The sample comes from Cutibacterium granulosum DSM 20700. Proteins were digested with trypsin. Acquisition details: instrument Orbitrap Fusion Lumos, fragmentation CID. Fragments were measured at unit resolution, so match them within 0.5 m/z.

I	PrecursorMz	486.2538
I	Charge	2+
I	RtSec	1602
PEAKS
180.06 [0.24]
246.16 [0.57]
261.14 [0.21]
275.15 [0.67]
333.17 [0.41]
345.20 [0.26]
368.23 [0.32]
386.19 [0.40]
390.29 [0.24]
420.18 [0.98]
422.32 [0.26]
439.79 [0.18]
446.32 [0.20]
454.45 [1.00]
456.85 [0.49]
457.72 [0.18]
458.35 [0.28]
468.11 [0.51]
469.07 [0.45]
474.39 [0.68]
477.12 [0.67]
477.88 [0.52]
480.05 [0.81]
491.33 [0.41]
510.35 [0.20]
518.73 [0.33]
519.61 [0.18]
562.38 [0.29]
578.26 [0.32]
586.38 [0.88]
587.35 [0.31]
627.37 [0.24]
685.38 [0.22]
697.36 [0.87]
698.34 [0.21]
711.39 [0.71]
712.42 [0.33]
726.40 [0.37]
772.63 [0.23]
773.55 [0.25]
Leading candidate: IM[Oxidation]AHIDAGK
Confidence: fairly confident
Matched intensity: 23%
Neutral mass: 970.493 Da
Residues whose order the peaks leave open: I1-M2, A3-I5, A7-K9
Peaks accounted for:
  261.14 b2
  275.15 y3
  390.29 y4
  477.12 precursor-H2O^2
  697.36 b6
  698.34 b6+i
  711.39 y7
  712.42 y7+i